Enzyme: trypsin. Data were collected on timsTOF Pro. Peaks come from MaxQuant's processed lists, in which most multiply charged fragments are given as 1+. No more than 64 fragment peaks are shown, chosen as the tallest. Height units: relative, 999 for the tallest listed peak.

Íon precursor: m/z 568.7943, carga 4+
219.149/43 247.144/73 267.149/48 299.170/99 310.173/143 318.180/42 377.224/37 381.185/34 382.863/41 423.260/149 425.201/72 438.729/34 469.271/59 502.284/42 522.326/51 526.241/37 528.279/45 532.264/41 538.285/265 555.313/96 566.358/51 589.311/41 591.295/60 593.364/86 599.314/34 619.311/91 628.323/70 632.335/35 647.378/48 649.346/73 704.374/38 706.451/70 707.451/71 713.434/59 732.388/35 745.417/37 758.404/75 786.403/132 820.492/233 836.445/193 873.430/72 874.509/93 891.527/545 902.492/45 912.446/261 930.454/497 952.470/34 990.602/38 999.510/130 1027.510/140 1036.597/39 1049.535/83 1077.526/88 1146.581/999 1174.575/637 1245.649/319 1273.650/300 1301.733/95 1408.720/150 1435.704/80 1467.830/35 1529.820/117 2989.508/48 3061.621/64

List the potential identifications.
PPAHVFHSGPFVYANILDYK (firm, 99%)

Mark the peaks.
* 310.173 = y2
* 425.201 = y3
* 538.285 = y4
* 836.445 = y7
* 999.510 = y8
* 1245.649 = y10
* 649.346 = b6
* 786.403 = b7
* 873.430 = b8
* 930.454 = b9
* 1027.510 = b10
* 1174.575 = b11
* 1273.650 = b12
* 912.446 = b9-H2O
* 628.323 = b12-H2O^2
* 758.404 = a7
* 1146.581 = a11
* 219.149 = internal VF-CO
* 247.144 = internal VF
* 299.170 = internal ANI

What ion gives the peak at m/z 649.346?
m/z 649.346 corresponds to b6, i.e. the first 6 residues (PPAHVF), charge 1+.

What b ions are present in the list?
b6, b7, b8, b9, b10, b11 and b12.

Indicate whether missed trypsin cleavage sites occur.
None.

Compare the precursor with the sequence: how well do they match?
With a calculated m/z of 568.7942, the error comes to +0.2 ppm.